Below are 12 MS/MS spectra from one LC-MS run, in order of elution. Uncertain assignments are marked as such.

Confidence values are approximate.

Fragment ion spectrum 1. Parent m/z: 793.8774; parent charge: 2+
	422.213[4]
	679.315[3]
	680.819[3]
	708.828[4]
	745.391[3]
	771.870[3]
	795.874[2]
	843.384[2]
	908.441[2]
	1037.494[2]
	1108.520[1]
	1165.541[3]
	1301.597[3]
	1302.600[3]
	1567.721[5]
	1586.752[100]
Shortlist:
  (+57.02)-IGGHGAEYGAEALER	70%
Peak identities: b4 (422.213) | b7 (679.315) | y14++ (708.828) | y7 (745.391) | y8 (908.441) | y9 (1037.494) | y10 (1108.520) | y11 (1165.541) | y12 (1302.600) | precursor (1586.752)

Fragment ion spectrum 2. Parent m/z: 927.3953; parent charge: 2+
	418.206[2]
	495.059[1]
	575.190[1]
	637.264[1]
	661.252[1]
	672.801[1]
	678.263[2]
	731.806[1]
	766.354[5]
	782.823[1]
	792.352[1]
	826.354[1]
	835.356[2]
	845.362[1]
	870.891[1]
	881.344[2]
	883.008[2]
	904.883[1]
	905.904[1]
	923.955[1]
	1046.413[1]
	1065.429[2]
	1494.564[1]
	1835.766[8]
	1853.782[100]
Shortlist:
  (+57.02)-GASFEELC(+57.02)HNYAQDR	25%
Peak identities: y3 (418.206) | b6 (678.263) | y6 (766.354) | b13++ (782.823) | y13-NH3++ (826.354) | y8-NH3 (1046.413) | precursor (1853.782)

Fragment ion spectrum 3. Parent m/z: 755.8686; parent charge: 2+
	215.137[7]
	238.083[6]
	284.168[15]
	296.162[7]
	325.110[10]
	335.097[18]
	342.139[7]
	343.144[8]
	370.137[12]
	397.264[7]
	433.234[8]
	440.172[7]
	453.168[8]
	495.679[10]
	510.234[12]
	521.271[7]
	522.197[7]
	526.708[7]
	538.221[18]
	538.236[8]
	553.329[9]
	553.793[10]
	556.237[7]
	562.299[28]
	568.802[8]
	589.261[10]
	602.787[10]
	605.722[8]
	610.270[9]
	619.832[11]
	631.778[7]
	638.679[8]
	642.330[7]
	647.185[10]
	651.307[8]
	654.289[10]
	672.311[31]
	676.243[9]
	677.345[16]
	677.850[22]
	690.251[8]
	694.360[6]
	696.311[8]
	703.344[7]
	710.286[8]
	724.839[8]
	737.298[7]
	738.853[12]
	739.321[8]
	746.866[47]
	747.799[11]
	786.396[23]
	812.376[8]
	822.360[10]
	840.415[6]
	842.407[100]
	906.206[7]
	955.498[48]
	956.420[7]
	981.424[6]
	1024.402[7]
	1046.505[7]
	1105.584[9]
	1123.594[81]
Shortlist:
  (+57.02)-ESNPALGIDC(+57.02)LHK	25%
  E(+57.02)SNPALGIDC(+57.02)LHK	5%
Too few site-determining ions to place the modification firmly.
Peak identities for the leading candidate: y2 (284.168) | b3-H2O (370.137) | b5-H2O (538.221) | y10-NH3++ (553.793) | b5 (556.237) | y10++ (562.299) | b6-H2O (651.307) | y5 (672.311) | precursor-H2O++ (746.866) | y7 (842.407) | y8 (955.498) | y10-H2O (1105.584) | y10 (1123.594)

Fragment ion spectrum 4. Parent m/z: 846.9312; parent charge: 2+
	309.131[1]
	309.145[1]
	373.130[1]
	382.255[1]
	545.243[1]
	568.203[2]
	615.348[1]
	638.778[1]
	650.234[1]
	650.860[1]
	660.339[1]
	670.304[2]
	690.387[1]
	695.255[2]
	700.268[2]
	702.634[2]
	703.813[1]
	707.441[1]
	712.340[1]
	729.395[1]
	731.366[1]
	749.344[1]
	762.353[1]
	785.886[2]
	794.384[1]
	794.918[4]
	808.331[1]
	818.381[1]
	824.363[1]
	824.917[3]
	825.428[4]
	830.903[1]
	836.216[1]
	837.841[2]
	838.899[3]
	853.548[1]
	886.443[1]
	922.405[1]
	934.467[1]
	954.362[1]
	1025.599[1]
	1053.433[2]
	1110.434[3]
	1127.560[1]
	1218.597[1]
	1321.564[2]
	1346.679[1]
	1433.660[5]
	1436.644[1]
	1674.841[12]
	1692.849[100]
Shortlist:
  (+57.02)-HNEETGDNVGPLIIK	25%
  H(+57.02)NEETGDNVGPLIIK	10%
Too few site-determining ions to place the modification firmly.
Peak identities for the leading candidate: b2 (309.131) | y8 (853.548) | b8 (954.362) | y10 (1025.599) | b9 (1053.433) | b10 (1110.434) | b13 (1433.660) | precursor (1692.849)

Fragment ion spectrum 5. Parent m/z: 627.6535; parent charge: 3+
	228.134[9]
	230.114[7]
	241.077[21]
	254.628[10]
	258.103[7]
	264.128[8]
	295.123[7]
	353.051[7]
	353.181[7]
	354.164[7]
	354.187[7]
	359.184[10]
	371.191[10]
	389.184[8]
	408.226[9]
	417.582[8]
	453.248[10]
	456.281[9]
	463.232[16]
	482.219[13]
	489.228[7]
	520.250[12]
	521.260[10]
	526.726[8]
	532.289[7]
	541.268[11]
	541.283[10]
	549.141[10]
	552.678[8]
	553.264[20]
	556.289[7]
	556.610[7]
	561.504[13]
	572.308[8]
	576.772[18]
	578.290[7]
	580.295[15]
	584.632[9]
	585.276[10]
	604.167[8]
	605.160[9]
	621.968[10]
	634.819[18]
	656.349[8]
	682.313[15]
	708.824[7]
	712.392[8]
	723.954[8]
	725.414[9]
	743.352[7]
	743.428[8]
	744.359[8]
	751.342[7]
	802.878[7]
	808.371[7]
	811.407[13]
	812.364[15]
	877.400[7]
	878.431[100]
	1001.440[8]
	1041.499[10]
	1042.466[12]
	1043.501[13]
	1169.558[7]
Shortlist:
  ELQELVQYPVEH(+57.02)PDK	65%
  ELQELVQYPVEHPD(+57.02)K	5%
Too few site-determining ions to place the modification firmly.
Peak identities for the leading candidate: b3-H2O (353.181) | b3-NH3 (354.164) | b3 (371.191) | b4-H2O (482.219) | internal PVEH(+57.02) (520.250) | y8++ (521.260) | y4 (553.264) | y9-NH3++ (576.772) | y14+++ (584.632) | y9++ (585.276) | precursor-NH3+++ (621.968) | y10++ (634.819) | y5 (682.313) | b6 (712.392) | y13-NH3++ (811.407) | y7 (878.431) | y8 (1041.499) | y9 (1169.558)

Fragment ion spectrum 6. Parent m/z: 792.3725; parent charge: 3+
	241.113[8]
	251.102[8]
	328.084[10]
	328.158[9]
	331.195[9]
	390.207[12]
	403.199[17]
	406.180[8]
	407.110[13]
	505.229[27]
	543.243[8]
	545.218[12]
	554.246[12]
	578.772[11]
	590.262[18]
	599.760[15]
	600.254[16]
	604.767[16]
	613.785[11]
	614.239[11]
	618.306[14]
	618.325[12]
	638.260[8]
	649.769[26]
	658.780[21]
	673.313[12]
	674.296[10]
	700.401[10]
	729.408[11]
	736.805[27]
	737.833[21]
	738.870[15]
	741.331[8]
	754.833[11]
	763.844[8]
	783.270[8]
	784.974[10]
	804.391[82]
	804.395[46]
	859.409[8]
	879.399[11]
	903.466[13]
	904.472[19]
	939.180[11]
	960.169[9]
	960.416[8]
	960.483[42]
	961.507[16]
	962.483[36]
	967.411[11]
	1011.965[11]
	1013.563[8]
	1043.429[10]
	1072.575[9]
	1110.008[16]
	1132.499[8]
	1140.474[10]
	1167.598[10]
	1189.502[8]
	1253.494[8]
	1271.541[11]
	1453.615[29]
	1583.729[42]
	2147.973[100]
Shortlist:
  (+57.02)-VASEQSSHATC(+57.02)TVGVWIDAGSR	40%
Peak identities: y4 (390.207) | y5 (505.229) | b5-H2O (554.246) | y6 (618.325) | b12-H2O++ (649.769) | b12++ (658.780) | y7 (804.395) | b16++ (879.399) | y8 (903.466) | y9 (960.483) | y21++ (1110.008) | y20 (2147.973)

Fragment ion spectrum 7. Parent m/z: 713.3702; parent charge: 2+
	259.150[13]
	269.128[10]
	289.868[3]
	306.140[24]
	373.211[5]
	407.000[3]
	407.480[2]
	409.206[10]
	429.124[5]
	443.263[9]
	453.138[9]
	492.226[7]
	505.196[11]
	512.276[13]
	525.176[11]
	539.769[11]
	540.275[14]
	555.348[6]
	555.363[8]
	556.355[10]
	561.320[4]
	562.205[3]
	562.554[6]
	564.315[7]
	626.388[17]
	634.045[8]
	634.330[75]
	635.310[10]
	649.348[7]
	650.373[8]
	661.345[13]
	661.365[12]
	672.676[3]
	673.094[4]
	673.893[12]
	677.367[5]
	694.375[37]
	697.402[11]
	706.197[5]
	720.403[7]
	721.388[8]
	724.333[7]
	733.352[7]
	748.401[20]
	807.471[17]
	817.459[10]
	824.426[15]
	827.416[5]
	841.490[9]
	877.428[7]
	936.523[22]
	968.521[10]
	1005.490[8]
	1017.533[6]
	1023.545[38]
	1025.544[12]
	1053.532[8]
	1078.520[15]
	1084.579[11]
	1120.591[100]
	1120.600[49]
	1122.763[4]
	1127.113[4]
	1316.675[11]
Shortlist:
  SAFPSEILHAPEK	99%
Chemical formula: C65H100N16O20
Calculated mass: 1424.7300 Da
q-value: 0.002
Peak identities: b3 (306.140) | y3 (373.211) | y9++ (512.276) | y11++ (634.330) | y12-NH3++ (661.345) | y6-NH3 (677.367) | y6 (694.375) | y7 (807.471) | b8-H2O (827.416) | y8 (936.523) | y9 (1023.545) | a10 (1025.544) | b10 (1053.532) | y10 (1120.600)

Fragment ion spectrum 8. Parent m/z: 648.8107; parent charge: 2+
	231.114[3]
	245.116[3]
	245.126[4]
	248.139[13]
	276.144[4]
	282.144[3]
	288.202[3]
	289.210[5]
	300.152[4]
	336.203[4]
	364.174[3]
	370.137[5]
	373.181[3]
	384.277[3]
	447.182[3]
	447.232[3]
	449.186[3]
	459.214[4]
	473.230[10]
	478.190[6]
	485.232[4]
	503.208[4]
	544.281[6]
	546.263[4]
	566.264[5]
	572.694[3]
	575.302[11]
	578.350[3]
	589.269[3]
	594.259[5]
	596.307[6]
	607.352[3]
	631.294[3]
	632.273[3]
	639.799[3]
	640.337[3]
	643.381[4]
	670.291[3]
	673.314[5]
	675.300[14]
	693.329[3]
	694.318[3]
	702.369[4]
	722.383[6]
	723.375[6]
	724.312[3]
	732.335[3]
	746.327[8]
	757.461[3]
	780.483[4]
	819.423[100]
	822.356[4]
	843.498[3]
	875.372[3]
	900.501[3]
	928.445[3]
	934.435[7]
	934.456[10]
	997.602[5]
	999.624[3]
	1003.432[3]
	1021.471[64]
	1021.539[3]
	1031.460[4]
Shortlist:
  (+57.02)-AFSDPFVEAEK	55%
Peak identities: a2 (248.139) | y4-NH3 (459.214) | b4 (478.190) | internal PFVEA (544.281) | y5 (575.302) | precursor-H2O++ (639.799) | y6 (722.383) | y7 (819.423) | y8 (934.456) | b9-H2O (1003.432) | b9 (1021.471)

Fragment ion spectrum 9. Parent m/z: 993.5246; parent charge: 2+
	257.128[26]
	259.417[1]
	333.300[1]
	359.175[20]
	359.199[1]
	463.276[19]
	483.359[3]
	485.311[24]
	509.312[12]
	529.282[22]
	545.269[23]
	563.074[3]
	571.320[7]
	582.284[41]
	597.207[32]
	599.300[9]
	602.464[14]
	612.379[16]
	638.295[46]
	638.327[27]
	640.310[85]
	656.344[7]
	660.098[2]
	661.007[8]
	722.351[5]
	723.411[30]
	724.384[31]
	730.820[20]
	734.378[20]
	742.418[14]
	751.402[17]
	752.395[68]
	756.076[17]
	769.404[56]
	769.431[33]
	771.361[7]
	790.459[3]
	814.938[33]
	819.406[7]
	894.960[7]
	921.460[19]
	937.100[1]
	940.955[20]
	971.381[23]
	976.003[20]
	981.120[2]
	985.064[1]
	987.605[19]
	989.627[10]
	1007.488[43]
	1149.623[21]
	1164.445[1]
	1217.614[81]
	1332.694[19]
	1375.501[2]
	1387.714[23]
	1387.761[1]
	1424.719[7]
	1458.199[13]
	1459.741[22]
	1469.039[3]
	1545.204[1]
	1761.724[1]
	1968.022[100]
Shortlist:
  (+57.02)-QATLGAGLPISTPC(+57.02)TTVNK	75%
Peak identities: b2 (257.128) | b6-NH3 (582.284) | b7-H2O (638.327) | b7 (656.344) | y6 (722.351) | b8-H2O (751.402) | b8-NH3 (752.395) | b8 (769.431) | y16++ (814.938) | y7 (819.406) | y9 (1007.488) | b12-H2O (1149.623) | y11 (1217.614) | y13 (1387.714) | b14 (1424.719)

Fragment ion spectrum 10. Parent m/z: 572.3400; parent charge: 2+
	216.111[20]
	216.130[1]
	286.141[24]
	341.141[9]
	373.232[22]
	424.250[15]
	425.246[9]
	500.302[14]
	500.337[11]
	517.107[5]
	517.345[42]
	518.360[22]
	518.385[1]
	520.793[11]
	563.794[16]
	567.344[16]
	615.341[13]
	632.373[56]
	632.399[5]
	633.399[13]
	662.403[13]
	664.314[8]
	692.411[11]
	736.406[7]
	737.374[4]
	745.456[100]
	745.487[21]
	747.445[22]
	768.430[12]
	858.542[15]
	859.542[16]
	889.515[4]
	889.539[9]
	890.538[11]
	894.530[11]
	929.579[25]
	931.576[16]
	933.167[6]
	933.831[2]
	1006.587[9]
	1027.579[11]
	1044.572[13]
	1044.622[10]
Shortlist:
  VDALIDTIKR	99%
Chemical formula: C50H90N14O16
Calculated mass: 1142.6659 Da
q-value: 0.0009
Peak identities: b3 (286.141) | y6++ (373.232) | y4 (517.345) | y5-NH3 (615.341) | y5 (632.373) | y6 (745.456) | y7 (858.542) | y7 13C (859.542) | y8 (929.579) | y9-NH3 (1027.579)

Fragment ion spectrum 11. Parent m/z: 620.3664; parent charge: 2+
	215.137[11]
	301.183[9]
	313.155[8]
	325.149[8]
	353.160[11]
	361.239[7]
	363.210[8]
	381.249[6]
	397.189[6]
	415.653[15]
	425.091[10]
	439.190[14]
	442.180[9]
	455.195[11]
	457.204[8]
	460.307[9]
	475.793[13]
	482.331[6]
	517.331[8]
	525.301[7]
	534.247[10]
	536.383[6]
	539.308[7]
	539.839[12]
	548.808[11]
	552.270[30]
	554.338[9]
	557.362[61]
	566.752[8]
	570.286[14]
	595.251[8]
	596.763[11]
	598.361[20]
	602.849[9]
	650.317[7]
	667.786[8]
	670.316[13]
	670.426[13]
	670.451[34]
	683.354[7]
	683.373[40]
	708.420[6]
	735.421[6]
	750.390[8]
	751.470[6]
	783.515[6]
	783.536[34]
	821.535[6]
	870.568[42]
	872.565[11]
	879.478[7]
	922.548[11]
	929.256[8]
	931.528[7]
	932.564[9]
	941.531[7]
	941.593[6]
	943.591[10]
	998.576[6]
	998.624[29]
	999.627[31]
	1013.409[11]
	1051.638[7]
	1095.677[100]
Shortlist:
  (+57.02)-SPGASLLPVLTK	85%
Chemical formula: C56H98N14O17
Calculated mass: 1238.7234 Da
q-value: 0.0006
Peak identities: internal LT (215.137) | y3 (361.239) | b5-H2O (439.190) | b5 (457.204) | y4 (460.307) | y11-NH3++ (539.839) | b6-H2O (552.270) | y5 (557.362) | b6 (570.286) | y6 (670.451) | b7 (683.373) | y7 (783.536) | y8 (870.568) | b9 (879.478) | y9 (941.593) | y10 (998.624) | y10 13C (999.627) | y11 (1095.677)

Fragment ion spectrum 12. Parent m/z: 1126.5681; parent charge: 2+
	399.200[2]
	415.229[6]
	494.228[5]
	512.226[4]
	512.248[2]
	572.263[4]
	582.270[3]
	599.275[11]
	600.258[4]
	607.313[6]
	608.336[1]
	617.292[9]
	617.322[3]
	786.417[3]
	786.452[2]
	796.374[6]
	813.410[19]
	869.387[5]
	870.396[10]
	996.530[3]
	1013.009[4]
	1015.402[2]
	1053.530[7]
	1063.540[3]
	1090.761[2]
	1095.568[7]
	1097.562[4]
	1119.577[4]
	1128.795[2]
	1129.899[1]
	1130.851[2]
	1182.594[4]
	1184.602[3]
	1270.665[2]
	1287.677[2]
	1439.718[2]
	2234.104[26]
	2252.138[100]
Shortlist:
  (+57.02)-IGNTSSPVGTVSLIDFSSNTAK	35%
Peak identities: y4-H2O (415.229) | b5-H2O (512.248) | b6-H2O (599.275) | b6-NH3 (600.258) | y6 (607.313) | b6 (617.292) | b8-NH3 (796.374) | b8 (813.410) | y8 (869.387) | y20++ (1013.009) | b11-NH3 (1053.530) | y10 (1095.568) | y11 (1182.594) | b13 (1270.665) | y14 (1439.718) | precursor (2252.138)

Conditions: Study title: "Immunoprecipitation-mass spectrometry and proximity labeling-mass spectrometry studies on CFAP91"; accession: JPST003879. Material from Mus musculus was analysed. The study asks which proteins interact with or lie close to the radial spoke 3 protein CFAP91 in mouse testis and sperm. Testis lysates from wild-type mice and from Cfap91 knockout mice rescued with a CFAP91-BioID2-3xFLAG transgene were immunoprecipitated with anti-FLAG. Sperm from the same genotypes were biotin-labelled and streptavidin pull-downs were analysed by LC-MS/MS. Recorded for this sample: method: nanoLC-MS/MS, timsTOF Pro. Protein digestion was performed with trypsin.